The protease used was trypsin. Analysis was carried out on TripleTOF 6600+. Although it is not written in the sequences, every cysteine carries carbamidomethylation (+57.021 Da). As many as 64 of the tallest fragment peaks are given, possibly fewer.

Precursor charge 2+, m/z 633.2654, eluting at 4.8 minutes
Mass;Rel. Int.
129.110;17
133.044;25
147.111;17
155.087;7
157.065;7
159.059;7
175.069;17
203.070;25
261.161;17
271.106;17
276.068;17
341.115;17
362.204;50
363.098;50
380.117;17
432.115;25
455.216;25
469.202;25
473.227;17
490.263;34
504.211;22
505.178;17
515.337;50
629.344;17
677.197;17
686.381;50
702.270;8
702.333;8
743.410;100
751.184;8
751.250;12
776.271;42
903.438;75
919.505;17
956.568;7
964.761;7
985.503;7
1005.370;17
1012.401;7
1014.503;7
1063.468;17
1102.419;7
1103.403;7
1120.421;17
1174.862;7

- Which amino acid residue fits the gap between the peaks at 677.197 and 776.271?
  The peaks are 99.074 apart, matching valine (V) with residue mass 99.068.

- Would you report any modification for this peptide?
  Nope.

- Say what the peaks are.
  147.111  y1 +K
362.204  y3 +TN
490.263  y4 +Q
686.381  y6 +PV
743.410  y7 +G
903.438  y8 +C
1063.468  y9 +C
203.070  b2 +SD
363.098  b3 +C
677.197  b6 +CGP
776.271  b7 +V
1005.370  b9 +QT
473.227  y4-NH3
175.069  a2
133.044  imm. C(cam)

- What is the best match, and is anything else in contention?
  SDCCGPVQTNK
ID confidence: confident

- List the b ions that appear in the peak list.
  b2, b3, b6, b7 and b9.

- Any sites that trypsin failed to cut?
  None.

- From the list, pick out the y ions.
  y1, y3, y4, y6, y7, y8 and y9.